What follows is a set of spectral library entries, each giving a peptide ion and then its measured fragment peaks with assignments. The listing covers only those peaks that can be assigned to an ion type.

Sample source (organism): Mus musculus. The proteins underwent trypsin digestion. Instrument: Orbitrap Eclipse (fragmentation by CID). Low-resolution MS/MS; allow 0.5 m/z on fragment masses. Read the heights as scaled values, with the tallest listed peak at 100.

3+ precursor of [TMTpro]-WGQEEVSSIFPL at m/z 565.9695
(229.15,96) <y2>
(376.23,26) <y3>
(491.31,21) <b1>
(517.74,100) <b6 2+>
(548.36,26) <b2>
(651.83,85) <b9-H2O 2+>
(660.78,21) <b9 2+>
(663.41,67) <y6>
(676.44,36) <b3>
(677.39,19) <b3 isotope>
(734.41,41) <b10 2+>
(762.45,39) <y7>
(805.42,15) <b4>
(806.60,9) <b4 isotope>
(891.37,13) <y8>
(934.47,39) <b5>
(1020.60,10) <y9>
Conf.: 99%

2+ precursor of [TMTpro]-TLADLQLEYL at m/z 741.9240
(295.16,39) <y2>
(424.14,8) <y3>
(530.30,78) <y9-H2O 2+ or b7 2+>
(537.16,9) <y4>
(590.39,8) <b3>
(665.40,10) <y5>
(705.44,12) <b4>
(818.49,19) <b5>
(946.51,58) <b6>
(947.59,8) <b6 isotope>
(1059.69,36) <b7>
(1188.57,100) <b8>
Conf.: 99%

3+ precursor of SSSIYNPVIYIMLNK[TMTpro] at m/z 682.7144
(357.13,14) <b4-H2O>
(375.15,11) <b4>
(405.41,23) <y4 2+>
(451.30,78) <y1>
(452.37,13) <y1 isotope>
(461.90,9) <y5 2+>
(520.28,8) <b5-H2O>
(538.27,13) <b5>
(543.32,30) <y6 2+>
(548.32,31) <y2-NH3>
(549.28,8) <y2-NH3 isotope>
(619.77,47) <b11 2+>
(634.17,8) <b6-H2O>
(635.32,18) <b6-NH3>
(636.25,9) <b6-NH3 isotope>
(652.28,18) <b6>
(661.42,25) <y3-NH3>
(662.47,8) <y3-NH3 isotope>
(698.24,22) <y9 2+>
(741.76,100) <b13 2+>
(754.91,15) <y10 2+>
(792.47,11) <y4-NH3>
(809.49,27) <y4>
(810.53,13) <y4 isotope>
(830.43,13) <b8-H2O>
(831.59,7) <b8-H2O isotope>
(836.79,68) <y11 2+>
(936.55,7) <y13 2+>
(943.48,7) <b9-H2O>
(944.49,16) <b9-NH3>
(961.41,30) <b9>
(962.36,16) <b9 isotope>
(1124.56,25) <b10>
(1125.57,16) <b10 isotope>
(1237.54,30) <b11>
(1368.58,19) <b12>
Conf.: 99%